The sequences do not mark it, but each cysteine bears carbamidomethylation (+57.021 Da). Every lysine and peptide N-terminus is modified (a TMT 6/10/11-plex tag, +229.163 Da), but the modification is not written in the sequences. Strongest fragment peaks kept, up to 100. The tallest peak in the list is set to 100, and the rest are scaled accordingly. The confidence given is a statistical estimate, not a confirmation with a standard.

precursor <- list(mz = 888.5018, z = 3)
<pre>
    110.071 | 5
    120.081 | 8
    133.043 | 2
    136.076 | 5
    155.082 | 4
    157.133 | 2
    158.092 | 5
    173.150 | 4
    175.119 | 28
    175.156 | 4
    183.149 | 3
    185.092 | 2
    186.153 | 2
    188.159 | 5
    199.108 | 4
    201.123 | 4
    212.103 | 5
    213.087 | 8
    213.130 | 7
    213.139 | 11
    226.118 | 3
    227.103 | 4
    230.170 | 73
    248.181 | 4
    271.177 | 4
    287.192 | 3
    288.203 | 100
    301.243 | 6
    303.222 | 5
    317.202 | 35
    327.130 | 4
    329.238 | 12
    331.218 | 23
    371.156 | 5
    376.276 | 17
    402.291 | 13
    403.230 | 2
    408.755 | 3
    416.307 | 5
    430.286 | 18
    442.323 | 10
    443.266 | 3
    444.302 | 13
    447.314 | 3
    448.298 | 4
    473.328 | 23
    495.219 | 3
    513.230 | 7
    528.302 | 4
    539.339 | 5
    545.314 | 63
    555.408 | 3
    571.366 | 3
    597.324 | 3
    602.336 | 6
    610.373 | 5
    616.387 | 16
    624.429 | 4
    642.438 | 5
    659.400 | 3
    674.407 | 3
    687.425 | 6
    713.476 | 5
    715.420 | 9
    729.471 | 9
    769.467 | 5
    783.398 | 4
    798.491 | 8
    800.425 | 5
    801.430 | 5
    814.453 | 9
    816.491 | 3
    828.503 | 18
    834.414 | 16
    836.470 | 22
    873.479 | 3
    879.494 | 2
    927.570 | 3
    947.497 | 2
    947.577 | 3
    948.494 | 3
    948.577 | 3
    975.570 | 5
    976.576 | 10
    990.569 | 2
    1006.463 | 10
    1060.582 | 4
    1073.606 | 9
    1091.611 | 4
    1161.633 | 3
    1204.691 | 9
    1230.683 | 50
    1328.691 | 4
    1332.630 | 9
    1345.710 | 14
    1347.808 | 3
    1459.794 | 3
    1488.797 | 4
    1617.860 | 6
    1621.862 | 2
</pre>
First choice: SLSVLSSSTIIANPDIPEAYK
Posterior probability: 99%
Other candidates: none
Elemental formula: C114[13C]8H201N25[15N]2O38
Protein's organism: Homo sapiens
Measured neutral mass: 2662.484 Da
Order taken from the database: S3-V4, I11-N13, P14-I16, P17-E18
Peak annotations:
136.076	immonium Y
230.170	tag ion
317.202	b1
327.130	int(NPD)
376.276	y1
402.291	a2
430.286	b2
539.339	y2
610.373	y3
616.387	b4
729.471	b5
798.491	b6-18
836.470	y5
990.569	b8
1073.606	b9-18
1091.611	b9
1161.633	y8
1204.691	b10
1328.691	y10-18
1459.794	y11

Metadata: Source organism: Homo sapiens. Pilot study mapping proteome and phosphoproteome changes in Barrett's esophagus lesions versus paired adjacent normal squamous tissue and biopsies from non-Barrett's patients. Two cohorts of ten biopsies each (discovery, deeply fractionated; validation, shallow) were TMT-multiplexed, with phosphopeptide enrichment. Digestion of the proteins employed trypsin. Data were collected on Q Exactive HF-X. The peak lists were processed by MaxQuant, which moves fragments of known charge to their 1+ m/z.